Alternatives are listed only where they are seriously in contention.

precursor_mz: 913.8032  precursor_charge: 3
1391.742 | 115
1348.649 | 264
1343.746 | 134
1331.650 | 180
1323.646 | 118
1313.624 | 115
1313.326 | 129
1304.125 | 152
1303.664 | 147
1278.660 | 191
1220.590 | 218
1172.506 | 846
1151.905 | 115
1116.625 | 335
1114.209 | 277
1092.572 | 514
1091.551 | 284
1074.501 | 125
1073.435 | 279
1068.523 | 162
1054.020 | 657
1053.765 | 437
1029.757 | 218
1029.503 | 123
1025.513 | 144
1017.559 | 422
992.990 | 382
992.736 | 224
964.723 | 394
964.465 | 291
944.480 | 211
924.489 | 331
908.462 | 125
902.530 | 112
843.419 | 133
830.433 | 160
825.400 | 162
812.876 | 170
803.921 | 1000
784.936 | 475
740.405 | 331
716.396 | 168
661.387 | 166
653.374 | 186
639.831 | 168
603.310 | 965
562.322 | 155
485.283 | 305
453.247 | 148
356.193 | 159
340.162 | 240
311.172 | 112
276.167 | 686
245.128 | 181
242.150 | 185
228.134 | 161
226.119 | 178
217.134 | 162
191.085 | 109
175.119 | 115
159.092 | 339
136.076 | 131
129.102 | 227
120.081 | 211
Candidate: RQSLPASPSPAWIQEFNNLPETTR (99%)
Modifications: none | Elemental formula: C121H187N35O38 | Calculated mass: 2738.3776 Da | Precursor error: +3.7 ppm | Intensity explained: 35% | Protein match: TPR repeat-containing protein (Amuc_0316, B2UMV2) | Protein positions: 21-44 | Peptide ends: one end was not made by the enzyme | Stretches of unproven order: R1-L4, P5-A6, P8-S9, P10-A11, P20-T22
Fragment assignments:
1391.742 | 115 b13
1348.649 | 264 y11
1343.746 | 134 ?
1331.650 | 180 ?
1323.646 | 118 ?
1313.624 | 115 ?
1313.326 | 129 ?
1304.125 | 152 ?
1303.664 | 147 ?
1278.660 | 191 b12
1220.590 | 218 y10
1172.506 | 846 ?
1151.905 | 115 ?
1116.625 | 335 ?
1114.209 | 277 ?
1092.572 | 514 b11
1091.551 | 284 y9
1074.501 | 125 ?
1073.435 | 279 ?
1068.523 | 162 ?
1054.020 | 657 ?
1053.765 | 437 ?
1029.757 | 218 ?
1029.503 | 123 ?
1025.513 | 144 ?
1017.559 | 422 ?
992.990 | 382 ?
992.736 | 224 ?
964.723 | 394 ?
964.465 | 291 ?
944.480 | 211 y8
924.489 | 331 b9
908.462 | 125 y15(2+)
902.530 | 112 ?
843.419 | 133 ?
830.433 | 160 y7
825.400 | 162 ?
812.876 | 170 ?
803.921 | 1000 ?
784.936 | 475 ?
740.405 | 331 b7
716.396 | 168 y6
661.387 | 166 ?
653.374 | 186 b6
639.831 | 168 b12(2+)
603.310 | 965 y5
562.322 | 155 ?
485.283 | 305 b4
453.247 | 148 ?
356.193 | 159 ?
340.162 | 240 ?
311.172 | 112 ?
276.167 | 686 y2
245.128 | 181 ?
242.150 | 185 ?
228.134 | 161 ?
226.119 | 178 ?
217.134 | 162 ?
191.085 | 109 ?
175.119 | 115 y1
159.092 | 339 immonium W
136.076 | 131 ?
129.102 | 227 ?
120.081 | 211 immonium F

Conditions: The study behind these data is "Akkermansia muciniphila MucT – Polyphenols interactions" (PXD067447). The sample was prepared from Akkermansia muciniphila ATCC BAA-835. Recorded for this sample: strain: MucT (ATCC BAA-835); material: cells; medium: basal medium; treatment: vehicle control; time: 21 h. Digested with trypsin. Acquisition: HCD on Orbitrap Exploris 480.